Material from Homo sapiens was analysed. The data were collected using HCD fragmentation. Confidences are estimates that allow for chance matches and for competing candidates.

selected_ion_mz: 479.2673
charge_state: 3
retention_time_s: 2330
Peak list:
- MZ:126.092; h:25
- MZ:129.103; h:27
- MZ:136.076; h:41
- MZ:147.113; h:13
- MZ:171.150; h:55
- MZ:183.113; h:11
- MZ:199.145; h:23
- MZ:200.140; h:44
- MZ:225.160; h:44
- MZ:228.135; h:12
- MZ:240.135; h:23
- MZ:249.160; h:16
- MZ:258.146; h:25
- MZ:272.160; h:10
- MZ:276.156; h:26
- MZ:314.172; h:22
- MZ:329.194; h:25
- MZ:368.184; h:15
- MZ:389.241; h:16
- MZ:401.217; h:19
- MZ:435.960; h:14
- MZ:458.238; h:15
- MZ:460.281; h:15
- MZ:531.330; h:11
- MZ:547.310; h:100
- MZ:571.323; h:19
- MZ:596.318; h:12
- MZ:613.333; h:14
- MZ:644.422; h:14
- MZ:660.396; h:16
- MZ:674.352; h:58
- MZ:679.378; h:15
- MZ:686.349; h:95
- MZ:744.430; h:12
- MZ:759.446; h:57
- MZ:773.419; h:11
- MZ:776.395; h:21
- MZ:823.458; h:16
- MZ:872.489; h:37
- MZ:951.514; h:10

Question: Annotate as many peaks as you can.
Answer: [(147.113, "y1"), (276.156, "y2"), (389.241, "y3"), (460.281, "y4"), (547.310, "y5"), (660.396, "y6"), (823.458, "y7"), (951.514, "y8"), (228.135, "b2"), (613.333, "b5"), (776.395, "b6"), (129.103, "y1-H2O"), (258.146, "y2-H2O"), (596.318, "y10-NH3²⁺"), (200.140, "a2"), (272.160, "int. ISA"), (314.172, "int. AIE"), (136.076, "Imm-Y")]

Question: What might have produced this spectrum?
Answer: (+43.01)-AIEKQYISAIEK (prob. 0.99)

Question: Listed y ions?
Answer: y1, y2, y3, y4, y5, y6, y7 and y8.

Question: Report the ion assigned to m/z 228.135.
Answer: m/z 228.135 = b2; the first 2 residues (AI), charge 1+.

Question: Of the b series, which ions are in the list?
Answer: b2, b5 and b6.

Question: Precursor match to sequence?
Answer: theoretical_mz=479.2646; error=+5.7 ppm.